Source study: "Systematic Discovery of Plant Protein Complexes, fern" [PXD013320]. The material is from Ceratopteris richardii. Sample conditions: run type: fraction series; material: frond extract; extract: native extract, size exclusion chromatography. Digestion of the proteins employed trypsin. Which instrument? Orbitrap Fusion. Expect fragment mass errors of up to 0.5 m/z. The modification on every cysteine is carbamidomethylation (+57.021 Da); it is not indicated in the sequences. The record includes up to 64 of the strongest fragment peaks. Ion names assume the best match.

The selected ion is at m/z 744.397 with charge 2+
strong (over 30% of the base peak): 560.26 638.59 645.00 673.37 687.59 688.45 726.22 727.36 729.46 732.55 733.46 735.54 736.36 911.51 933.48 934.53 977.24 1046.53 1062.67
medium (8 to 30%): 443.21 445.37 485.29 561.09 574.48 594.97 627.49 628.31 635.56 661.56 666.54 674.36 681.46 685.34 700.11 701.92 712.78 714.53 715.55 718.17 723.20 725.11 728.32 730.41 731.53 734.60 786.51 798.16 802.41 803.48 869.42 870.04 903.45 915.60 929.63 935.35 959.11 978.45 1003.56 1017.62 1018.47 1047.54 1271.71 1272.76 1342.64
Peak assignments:
445.37  y4
574.48  y5
687.59  y6
802.41  y7
903.45  y8
1017.62  y9
443.21  a4 or y8-H2O++
735.54  prec-H2O++
803.48  y7 isotope
Shortlist:
1. LPFLNTDLEVNGR (high, 90%)
Calculated monoisotopic mass: 1486.7780 Da | Intensity explained: 14% | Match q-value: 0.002 | Source protein: NAD(P)H dehydrogenase (quinone) (KP509_09G020500, A0A8T2U5H0) | Residues: 78-90 | Observed mass: 1486.779 Da | Stretches of unproven order: L1-L4, V10-R13